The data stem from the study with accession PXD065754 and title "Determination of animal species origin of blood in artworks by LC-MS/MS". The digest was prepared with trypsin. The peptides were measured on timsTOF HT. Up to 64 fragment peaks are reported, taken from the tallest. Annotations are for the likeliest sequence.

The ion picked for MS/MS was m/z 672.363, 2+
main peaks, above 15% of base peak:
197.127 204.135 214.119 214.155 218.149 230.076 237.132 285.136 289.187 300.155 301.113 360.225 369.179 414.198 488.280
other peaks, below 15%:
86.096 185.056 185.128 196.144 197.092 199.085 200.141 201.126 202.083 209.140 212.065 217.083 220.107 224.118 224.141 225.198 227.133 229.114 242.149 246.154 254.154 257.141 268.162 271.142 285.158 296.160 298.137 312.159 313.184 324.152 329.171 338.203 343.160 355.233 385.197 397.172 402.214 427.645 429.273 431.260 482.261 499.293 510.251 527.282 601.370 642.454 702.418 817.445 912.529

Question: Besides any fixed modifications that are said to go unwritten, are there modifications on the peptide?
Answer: Nope.

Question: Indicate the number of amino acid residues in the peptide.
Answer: Residues: 14.

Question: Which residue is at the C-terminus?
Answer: Lysine, K.

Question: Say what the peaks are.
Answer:
218.149: y2 +AK
289.187: y3 +A
360.225: y4 +A
431.260: y5 +A
488.280: y6 +G
601.370: y7 +L
702.418: y8 +T
817.445: y9 +D
185.128: b2 +LA
300.155: b3 +D
414.198: b4 +N
527.282: b5 +L
200.141: y2-H2O
201.126: y2-NH3
912.529: y10-H2O
397.172: b4-NH3
510.251: b5-NH3
214.119: int. AAA
242.149: int. LGA
271.142: int. GAAA
285.158: int. AAAA
301.113: int. ADN
313.184: int. LGAA
343.160: int. DNL
86.096: Imm-L/I

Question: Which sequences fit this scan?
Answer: {"LADNLDTLGAAAAK": "99%"}

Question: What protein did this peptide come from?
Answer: Apolipoprotein A-I (A0A8B9EF00, Anser cygnoides), residues 75 to 88; it is shared, with other genes numbering 3.

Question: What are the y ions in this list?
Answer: y2, y3, y4, y5, y6, y7, y8 and y9.

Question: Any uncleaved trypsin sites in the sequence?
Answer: There are none.

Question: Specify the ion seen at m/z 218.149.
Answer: m/z 218.149 corresponds to y2, i.e. the last 2 residues (AK), charge 1+.